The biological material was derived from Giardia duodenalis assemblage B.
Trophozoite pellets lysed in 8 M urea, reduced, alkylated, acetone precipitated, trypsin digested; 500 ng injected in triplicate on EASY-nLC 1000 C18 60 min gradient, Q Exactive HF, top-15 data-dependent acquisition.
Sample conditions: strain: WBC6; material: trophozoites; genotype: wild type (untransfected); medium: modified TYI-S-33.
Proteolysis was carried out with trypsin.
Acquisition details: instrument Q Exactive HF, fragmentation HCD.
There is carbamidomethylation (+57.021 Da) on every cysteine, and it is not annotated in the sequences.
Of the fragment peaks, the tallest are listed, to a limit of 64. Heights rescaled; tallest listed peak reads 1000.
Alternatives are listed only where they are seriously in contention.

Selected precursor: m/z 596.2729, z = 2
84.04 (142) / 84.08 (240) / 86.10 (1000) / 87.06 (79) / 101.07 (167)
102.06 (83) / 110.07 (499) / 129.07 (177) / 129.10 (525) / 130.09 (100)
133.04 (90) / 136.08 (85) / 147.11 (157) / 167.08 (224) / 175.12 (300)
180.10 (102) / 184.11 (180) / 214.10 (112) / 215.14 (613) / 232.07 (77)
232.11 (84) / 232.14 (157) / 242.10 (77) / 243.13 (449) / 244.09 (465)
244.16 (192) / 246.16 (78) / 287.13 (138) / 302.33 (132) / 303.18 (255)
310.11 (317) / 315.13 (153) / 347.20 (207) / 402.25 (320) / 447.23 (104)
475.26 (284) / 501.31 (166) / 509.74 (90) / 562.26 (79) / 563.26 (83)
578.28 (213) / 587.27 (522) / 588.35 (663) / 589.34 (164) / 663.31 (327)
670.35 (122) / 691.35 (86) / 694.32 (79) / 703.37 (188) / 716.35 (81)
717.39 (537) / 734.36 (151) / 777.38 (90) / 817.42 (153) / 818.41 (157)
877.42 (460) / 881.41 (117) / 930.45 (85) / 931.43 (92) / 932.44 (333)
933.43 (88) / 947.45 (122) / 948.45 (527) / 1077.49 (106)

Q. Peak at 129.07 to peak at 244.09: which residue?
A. With a residue mass of 115.03, aspartate (D) matches the gap of 115.02.

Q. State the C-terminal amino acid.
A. R = arginine.

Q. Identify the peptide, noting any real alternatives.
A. AGDACESVVAGR
Confidence: secure
Other contenders: nothing close

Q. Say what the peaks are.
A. 588.35 -> y6 | 717.39 -> y7 | 948.45 -> y9 | 587.27 -> p-H2O^2+ | 244.09 -> b3 | 877.42 -> y8 | 402.25 -> y4 | 175.12 -> y1 | 303.18 -> y3 | 129.07 -> b2 | 101.07 -> a2 | 501.31 -> y5 | 232.14 -> y2 | 315.13 -> b4 | 84.04 -> imm(E-H2O) | 287.13 -> a4 | 931.43 -> y9-NH3 | 133.04 -> imm(C(cam)) | 930.45 -> y9-H2O | 102.06 -> imm(E)
Apparently also in the isolation window: LEGNITDTNGR, 2+, precursor 595.29. Ions: 243.13 -> b2 | 447.23 -> y4 | 562.26 -> y5 | 663.31 -> y6 | 947.45 -> y9